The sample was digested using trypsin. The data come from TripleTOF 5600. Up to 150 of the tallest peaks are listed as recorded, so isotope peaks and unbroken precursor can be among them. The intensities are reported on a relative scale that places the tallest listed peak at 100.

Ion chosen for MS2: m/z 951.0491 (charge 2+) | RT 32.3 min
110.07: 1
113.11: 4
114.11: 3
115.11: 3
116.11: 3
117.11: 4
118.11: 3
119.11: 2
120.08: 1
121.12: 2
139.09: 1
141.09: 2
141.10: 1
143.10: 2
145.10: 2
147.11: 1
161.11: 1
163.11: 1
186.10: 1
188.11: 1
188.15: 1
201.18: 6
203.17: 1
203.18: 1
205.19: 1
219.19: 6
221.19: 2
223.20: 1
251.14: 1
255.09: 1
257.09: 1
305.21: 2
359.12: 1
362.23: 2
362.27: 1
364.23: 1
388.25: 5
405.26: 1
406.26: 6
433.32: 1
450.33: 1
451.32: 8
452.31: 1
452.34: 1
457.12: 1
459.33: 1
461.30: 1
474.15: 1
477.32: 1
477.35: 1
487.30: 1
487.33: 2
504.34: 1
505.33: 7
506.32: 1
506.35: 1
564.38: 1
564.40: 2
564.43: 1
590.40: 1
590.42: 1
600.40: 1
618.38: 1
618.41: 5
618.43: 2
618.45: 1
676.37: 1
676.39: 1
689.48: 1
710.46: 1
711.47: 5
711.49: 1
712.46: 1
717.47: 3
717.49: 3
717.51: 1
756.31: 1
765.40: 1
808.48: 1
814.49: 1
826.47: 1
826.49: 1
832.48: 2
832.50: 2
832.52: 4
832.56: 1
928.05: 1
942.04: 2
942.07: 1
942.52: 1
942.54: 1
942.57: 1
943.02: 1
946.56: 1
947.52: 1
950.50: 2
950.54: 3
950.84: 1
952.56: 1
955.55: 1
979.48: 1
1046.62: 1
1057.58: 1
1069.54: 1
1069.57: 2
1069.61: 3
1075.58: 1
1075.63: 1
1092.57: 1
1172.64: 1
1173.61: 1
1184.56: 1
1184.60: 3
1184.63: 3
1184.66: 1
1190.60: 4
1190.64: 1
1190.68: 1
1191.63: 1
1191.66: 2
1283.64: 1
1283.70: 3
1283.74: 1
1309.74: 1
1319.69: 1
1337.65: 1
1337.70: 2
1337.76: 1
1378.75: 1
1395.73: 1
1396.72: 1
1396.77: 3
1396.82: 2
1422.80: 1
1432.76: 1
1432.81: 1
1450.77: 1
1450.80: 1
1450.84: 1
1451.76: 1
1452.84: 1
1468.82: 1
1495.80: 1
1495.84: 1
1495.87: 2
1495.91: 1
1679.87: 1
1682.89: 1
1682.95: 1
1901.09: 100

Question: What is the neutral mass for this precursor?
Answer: Neutral mass: 1900.084 Da; formula: (m/z − 1.00728) × 2.

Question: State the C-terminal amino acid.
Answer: K (lysine).

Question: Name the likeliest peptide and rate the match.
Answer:
  (itraq8)-TVLVDNEDFLK(itraq8) 0.99

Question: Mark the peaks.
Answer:
m/z 113.11: reporter
m/z 114.11: reporter
m/z 115.11: reporter
m/z 116.11: reporter
m/z 117.11: reporter
m/z 118.11: reporter
m/z 119.11: reporter
m/z 121.12: reporter
m/z 305.21: intact tag
m/z 359.12: internal DNE
m/z 406.26: b1
m/z 451.32: y1
m/z 477.32: a2
m/z 505.33: b2
m/z 564.40: y2
m/z 590.42: a3
m/z 600.40: b3-H2O
m/z 618.41: b3
m/z 689.48: a4
m/z 711.47: y3
m/z 717.49: b4
m/z 808.48: y4-H2O
m/z 814.49: b5-H2O
m/z 826.49: y4
m/z 832.50: b5
m/z 942.04: parent-H2O^2+
m/z 942.52: parent-NH3^2+
m/z 942.54: parent-H2O^2+ isotope
m/z 943.02: parent-NH3^2+ isotope
m/z 946.56: b6
m/z 955.55: y5
m/z 1057.58: b7-H2O
m/z 1069.57: y6
m/z 1075.58: b7
m/z 1173.61: b8-NH3
m/z 1184.60: y7
m/z 1190.60: b8
m/z 1283.70: y8
m/z 1319.69: b9-H2O
m/z 1337.70: b9
m/z 1378.75: y9-H2O
m/z 1396.77: y9
m/z 1432.76: b10-H2O
m/z 1450.80: b10
m/z 1495.80: y10

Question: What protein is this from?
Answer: Lactoylglutathione lyase (Ahy_A04g021207, A0A445DJL0), residues 274 to 284 (shared; other genes: 2).

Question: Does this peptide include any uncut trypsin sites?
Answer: Count: 0.

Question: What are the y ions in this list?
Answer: y1, y2, y3, y4, y5, y6, y7, y8, y9 and y10.

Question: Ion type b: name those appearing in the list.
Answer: b1, b2, b3, b4, b5, b6, b7, b8, b9 and b10.